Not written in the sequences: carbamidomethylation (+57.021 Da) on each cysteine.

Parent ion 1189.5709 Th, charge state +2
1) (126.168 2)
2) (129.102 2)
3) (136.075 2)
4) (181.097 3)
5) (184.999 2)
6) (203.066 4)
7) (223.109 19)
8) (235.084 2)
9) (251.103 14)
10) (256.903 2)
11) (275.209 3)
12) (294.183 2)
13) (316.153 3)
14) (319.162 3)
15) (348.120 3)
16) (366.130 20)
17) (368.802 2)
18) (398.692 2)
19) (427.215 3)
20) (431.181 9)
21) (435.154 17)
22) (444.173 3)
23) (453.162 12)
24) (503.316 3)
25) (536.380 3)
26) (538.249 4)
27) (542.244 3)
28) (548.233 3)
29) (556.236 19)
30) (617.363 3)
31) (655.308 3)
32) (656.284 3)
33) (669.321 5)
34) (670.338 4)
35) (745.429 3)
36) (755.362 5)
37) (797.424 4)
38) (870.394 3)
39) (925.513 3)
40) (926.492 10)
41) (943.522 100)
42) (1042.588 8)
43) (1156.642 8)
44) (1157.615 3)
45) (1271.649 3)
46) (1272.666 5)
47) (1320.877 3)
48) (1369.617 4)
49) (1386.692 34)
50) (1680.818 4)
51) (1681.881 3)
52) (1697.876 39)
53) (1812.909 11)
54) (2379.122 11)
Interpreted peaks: 275.209 [y2]; 503.316 [y4]; 617.363 [y5]; 745.429 [y6]; 943.522 [y8]; 1042.588 [y9]; 1156.642 [y10]; 1271.649 [y11]; 1386.692 [y12]; 1697.876 [y15]; 1812.909 [y16]; 251.103 [b2]; 366.130 [b3]; 453.162 [b4]; 129.102 [y1-18]; 925.513 [y8-18]; 926.492 [y8-17]; 348.120 [b3-18]; 435.154 [b4-18]; 548.233 [b5-18]; 223.109 [a2]; 203.066 [int. DS]; 316.153 [int. DSI]; 431.181 [int. DSID]; 444.173 [int. DDNV]; 542.244 [int. PTIDD]; 556.236 [int. PTQND]; 669.321 [int. PTQNDI]; 136.075 [immonium Y]
Sequence: SYDSIDPTIDDNVPTQNDIKK, 99%
Monoisotopic mass: 2377.1285 Da
Mass error: -0.5 ppm
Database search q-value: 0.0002
Precursor neutral mass: 2377.127 Da
Residues the ladder does not order: S1-Y2, P7-I9, P14-T15, D18-I19

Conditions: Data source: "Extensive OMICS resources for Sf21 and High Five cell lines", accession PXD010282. Species listed for the study: Spodoptera frugiperda and Trichoplusia ni. Conditions of this sample: strain: High Five; material: cells; extract: tryptic peptides, high pH reversed-phase prefractionated; method: MaxQuant Andromeda peak list, HCD FTMS. The proteins had been digested by trypsin. These are deconvoluted peaks, so an ion of higher charge, the precursor included, can appear at its 1+ m/z.